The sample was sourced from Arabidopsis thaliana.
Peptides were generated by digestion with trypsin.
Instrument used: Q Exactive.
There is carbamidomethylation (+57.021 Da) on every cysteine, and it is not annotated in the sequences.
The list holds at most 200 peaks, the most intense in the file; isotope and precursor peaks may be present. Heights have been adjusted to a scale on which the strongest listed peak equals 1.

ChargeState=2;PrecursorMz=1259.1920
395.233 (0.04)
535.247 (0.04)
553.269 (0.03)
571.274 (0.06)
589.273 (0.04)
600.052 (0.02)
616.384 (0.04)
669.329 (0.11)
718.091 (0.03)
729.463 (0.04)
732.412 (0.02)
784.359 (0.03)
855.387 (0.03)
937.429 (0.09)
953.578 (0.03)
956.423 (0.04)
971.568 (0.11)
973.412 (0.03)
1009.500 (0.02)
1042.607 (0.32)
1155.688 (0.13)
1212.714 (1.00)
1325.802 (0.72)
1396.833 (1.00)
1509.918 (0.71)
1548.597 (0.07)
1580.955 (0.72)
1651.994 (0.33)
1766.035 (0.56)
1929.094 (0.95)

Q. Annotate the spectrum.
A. y5 (616.384) | y6 +L (729.463) | y8 +NQ (971.568) | y9 +A (1042.607) | y10 +I (1155.688) | y11 +G (1212.714) | y12 +L (1325.802) | y13 +A (1396.833) | y14 +L (1509.918) | y15 +A (1580.955) | y16 +A (1651.994) | y17 +N (1766.035) | y18 +Y (1929.094) | b9 (937.429) | b6-H2O (571.274)

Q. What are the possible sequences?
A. ATTESVYNAALALGIANQLTNILR
Match confidence: 0.99
Other possibilities: nothing close

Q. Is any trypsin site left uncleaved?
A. Zero missed sites.

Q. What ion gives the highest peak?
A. The m/z 1212.714 peak is y11, meaning the last 11 residues (GIANQLTNILR), charge 1+.

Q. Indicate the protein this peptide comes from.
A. Phytoene synthase 1, chloroplastic (PSY1, P37271), residues 274 to 297; the same sequence is also encoded elsewhere (other genes: 4).